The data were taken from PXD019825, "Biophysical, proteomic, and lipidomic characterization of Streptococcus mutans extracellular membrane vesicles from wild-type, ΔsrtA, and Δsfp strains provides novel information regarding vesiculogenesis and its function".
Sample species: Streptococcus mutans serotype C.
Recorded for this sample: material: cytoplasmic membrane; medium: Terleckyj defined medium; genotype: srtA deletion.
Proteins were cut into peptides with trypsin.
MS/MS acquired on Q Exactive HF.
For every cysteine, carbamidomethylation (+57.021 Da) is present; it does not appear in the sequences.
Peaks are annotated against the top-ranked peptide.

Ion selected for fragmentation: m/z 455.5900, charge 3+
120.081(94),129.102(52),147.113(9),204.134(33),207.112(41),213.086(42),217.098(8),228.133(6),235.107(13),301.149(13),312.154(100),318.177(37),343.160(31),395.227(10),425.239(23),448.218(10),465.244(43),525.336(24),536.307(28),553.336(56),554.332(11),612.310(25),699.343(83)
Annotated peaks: y(1) at 147.113, y(2) at 204.134, y(3) at 318.177, y(4) at 465.244, y(5) at 612.310, y(6) at 699.343, b(5) at 553.336, y(1)-H2O at 129.102, y(3)-NH3 at 301.149, y(4)-NH3 at 448.218, b(5)-NH3 at 536.307, a(5) at 525.336, SF-CO internal at 207.112, PD internal at 213.086, SF-H2O internal at 217.098, SF internal at 235.107, PDV internal at 312.154, LPDV internal at 425.239, immonium F at 120.081
Matches:
1. KLPDVLSFFNGK | 99%
Modifications: none | Chemical formula: C65H101N15O17 | Matched intensity: 93% | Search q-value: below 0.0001 | Protein match: PTS transporter subunit EIIC (IGS65_007030, A0AAX1K1K8) | Location: 169-180 | Species: Streptococcus mutans | Stretches of unproven order: K1-V5